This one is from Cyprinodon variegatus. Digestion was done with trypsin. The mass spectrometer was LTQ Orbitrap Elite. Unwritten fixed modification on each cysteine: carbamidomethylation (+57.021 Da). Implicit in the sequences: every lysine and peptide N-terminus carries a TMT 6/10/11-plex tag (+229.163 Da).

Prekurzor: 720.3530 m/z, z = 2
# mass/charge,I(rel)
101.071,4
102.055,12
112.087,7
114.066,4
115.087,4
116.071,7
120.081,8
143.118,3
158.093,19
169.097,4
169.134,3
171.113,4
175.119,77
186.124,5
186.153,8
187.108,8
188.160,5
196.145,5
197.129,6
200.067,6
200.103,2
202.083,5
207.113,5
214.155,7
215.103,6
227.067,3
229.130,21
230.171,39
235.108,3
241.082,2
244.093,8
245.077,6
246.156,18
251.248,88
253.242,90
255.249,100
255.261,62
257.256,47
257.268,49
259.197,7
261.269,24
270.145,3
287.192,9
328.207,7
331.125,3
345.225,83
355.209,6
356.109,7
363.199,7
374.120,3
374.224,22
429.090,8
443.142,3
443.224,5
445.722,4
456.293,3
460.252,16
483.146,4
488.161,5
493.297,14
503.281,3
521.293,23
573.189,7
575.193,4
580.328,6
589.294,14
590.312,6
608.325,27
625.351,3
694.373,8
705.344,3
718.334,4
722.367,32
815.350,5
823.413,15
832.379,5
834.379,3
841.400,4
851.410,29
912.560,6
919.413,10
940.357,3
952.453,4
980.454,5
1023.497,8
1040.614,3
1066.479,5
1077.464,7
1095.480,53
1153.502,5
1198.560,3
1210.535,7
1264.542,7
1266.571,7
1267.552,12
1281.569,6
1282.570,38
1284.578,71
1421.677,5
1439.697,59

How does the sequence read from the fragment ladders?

The neutral mass calculated from the precursor m/z 720.3530 and charge 2+ is 1438.691 Da.

Here is the y series, read from the C-terminus and starting from water plus a proton (19.018):
y1 175.119: +156.101 = R
y2 246.156: +71.037 = A
y3 345.225: +99.069 = V
y4 460.252: +115.027 = D
y5 589.294: +129.042 = E
y6 718.334: +129.040 = E
y7 832.379: +114.045 = N
y8 919.413: +87.034 = S
y9 1066.479: +147.066 = F
y10 1153.502: +87.023 = S
From the final y ion to the whole peptide (MH+): 286.20 = G with the terminal +229.16

The b series is read from the N-terminus and starts from a proton (1.007):
b1 287.192: +286.185 = G with the terminal +229.16
b2 374.224: +87.032 = S
b3 521.293: +147.069 = F
b4 608.325: +87.032 = S
b5 722.367: +114.042 = N
b6 851.410: +129.043 = E
b7 980.454: +129.044 = E
b8 1095.480: +115.026 = D
The whole peptide (MH+ - H2O) lies 326.21 above the last b ion, matching a gap, not read here

Matched peptide: GSFSNEEDVAR. Calculated mass: 1438.689 Da.

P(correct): 99%
Marked peaks:
mz,ion
345.225,y3
175.119,y1
1439.697,precursor
1095.480,b8
230.171,whole tag
722.367,b5
851.410,b6
608.325,b4
521.293,b3
374.224,b2
229.130,y2-NH3
158.093,y1-NH3
246.156,y2
460.252,y4
823.413,a6
493.297,a3
589.294,y5
102.055,Imm-E
919.413,y8
287.192,b1
694.373,a5
120.081,Imm-F
112.087,Imm-R-NH3
1077.464,b8-H2O
259.197,a1
356.109,int EED-H2O
590.312,b4-H2O
580.328,a4
1066.479,y9
815.350,y7-NH3
832.379,y7
1153.502,y10
488.161,int NEED
980.454,b7
443.224,y4-NH3
952.453,a7
718.334,y6
834.379,b6-NH3
374.120,int EED
331.125,int SNE
705.344,b5-NH3
503.281,b3-H2O